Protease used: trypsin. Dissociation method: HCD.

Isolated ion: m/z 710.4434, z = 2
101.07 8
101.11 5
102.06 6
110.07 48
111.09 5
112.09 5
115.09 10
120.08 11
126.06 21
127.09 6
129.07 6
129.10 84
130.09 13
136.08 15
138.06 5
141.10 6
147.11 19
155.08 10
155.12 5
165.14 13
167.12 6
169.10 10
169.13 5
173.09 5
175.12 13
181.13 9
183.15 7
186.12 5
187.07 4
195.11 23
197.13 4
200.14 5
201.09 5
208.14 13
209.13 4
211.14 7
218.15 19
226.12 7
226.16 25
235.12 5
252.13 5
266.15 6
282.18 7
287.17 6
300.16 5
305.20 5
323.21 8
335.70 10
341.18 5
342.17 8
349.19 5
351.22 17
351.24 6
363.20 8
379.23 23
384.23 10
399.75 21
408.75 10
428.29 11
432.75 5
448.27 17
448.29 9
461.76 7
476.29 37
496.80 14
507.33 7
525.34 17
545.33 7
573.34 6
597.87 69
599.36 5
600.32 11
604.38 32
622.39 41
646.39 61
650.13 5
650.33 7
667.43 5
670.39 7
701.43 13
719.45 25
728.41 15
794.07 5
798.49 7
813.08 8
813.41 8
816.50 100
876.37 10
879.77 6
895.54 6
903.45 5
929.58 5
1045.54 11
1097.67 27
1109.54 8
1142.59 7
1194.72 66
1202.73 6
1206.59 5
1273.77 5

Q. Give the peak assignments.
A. a_1+ 101.11; y_1-H2O+ 129.10; y_1-NH3+ 130.09; internal PA-CO 141.10; y_1+ 147.11; internal PP-CO 167.12; internal PA 169.10; internal LP-CO 183.15; internal PP 195.11; y_2-H2O+ 200.14; b_2-H2O+ 208.14; b_2-NH3+ 209.13; internal LP 211.14; y_2+ 218.15; b_2+ 226.16; internal PPA 266.15; internal PAL 282.18; b_3-H2O+ 305.20; b_3+ 323.21; b_7++ 351.22; internal PPPA 363.20; internal PPAL 379.23; b_8++ 399.75; y_8++ 408.75; y_4+ 428.29; b_9++ 448.27; internal PPPAL 476.29; b_10++ 496.80; y_5+ 525.34; b_11++ 545.33; internal PPPALP 573.34; y_12++ 597.87; internal PPPPPL 599.36; b_6+ 604.38; y_6+ 622.39; y_13++ 646.39; b_7+ 701.43; y_7+ 719.45; b_8+ 798.49; y_8+ 816.50; b_9+ 895.54; y_9+ 929.58; y_11+ 1097.67; y_12+ 1194.72; b_12+ 1202.73; b_13+ 1273.77

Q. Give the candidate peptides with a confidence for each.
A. KPPPALPPPPPLAK
Confidence: 0.99
Runners-up: n/a